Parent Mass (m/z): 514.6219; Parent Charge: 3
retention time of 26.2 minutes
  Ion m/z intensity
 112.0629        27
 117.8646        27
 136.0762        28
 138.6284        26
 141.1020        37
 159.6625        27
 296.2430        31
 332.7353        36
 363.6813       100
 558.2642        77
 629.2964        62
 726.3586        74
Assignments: {"y4+": 558.2642, "y5+ +A": 629.2964, "y6+ +P": 726.3586, "y6++": 363.6813, "immonium Y": 136.0762}
Proposed sequence: YKGLILGAPAYYGR
Conf.: low, 60%
Alternative assignments: none found

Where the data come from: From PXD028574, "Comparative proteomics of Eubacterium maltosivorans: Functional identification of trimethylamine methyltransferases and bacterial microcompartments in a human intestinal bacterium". In terms of species, the sample is from Eubacterium maltosivorans. Conditions of this sample: material: cells; medium: basal medium with 2.5 g/L peptone and 2.5 g/L yeast extract; treatment: carnitine; dose: 20 mM; time: late exponential phase. Digestion enzyme: trypsin. MS/MS on Orbitrap Exploris 480, fragmentation by HCD.